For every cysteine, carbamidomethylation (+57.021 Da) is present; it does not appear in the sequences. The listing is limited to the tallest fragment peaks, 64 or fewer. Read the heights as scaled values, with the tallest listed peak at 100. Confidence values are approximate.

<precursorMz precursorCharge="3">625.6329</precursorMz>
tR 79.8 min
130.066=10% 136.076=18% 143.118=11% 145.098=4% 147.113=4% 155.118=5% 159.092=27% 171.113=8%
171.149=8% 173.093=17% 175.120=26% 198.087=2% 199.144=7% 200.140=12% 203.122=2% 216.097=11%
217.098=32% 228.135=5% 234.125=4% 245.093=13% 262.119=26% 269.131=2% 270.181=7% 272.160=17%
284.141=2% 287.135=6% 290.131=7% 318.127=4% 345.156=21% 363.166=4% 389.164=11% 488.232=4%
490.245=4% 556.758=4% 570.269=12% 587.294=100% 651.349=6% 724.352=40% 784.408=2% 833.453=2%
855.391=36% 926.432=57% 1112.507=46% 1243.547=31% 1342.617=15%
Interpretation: FNTAVVMWAMHPWER, 99%
Modifications: none
Error: +0.7 ppm
Backbone bonds with an ion: 11 of 14
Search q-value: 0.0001
Precursor neutral mass: 1873.877 Da
Order not fixed by the main ion series: F1-N2, A4-V5, W13-E14
Peak labels: 175.12 [y1], 490.25 [y3], 587.29 [y4], 724.35 [y5], 855.39 [y6], 926.43 [y7], 1112.51 [y8], 556.76 [y8^2+], 1243.55 [y9], 1342.62 [y10], 262.12 [b2], 363.17 [b3], 287.14 [y2-17], 570.27 [y4-17], 245.09 [b2-17], 345.16 [b3-18], 234.13 [a2], 143.12 [AV-28 internal], 145.10 [TA-28 internal], 171.11 [AV internal], 171.15 [VV-28 internal], 173.09 [TA internal], 198.09 [NT-18 internal], 199.14 [VV internal], 216.10 [NT internal], 270.18 [AVV internal], 272.16 [TAV internal], 284.14 [PW internal], 290.13 [MW-28 internal], 318.13 [MW internal], 389.16 [MWA internal], 488.23 [VMWA internal], 159.09 [W immonium]

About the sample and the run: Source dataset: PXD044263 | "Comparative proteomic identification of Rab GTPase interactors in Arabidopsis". Taxon: Arabidopsis thaliana. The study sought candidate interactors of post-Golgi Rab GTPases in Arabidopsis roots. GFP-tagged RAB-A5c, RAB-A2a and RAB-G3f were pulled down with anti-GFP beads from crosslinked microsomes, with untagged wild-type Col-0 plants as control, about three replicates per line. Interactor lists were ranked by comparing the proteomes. Sample conditions: strain: Col-0; material: roots; treatment: naphthyl acetic acid; dose: 5 µM; time: 3 days after treatment (17 days growth); medium: 0.3x Murashige and Skoog, 1% sucrose, liquid; extract: anti-GFP co-immunoprecipitation of crosslinked microsomes. Cleaved with trypsin. Analysis was carried out on Q Exactive.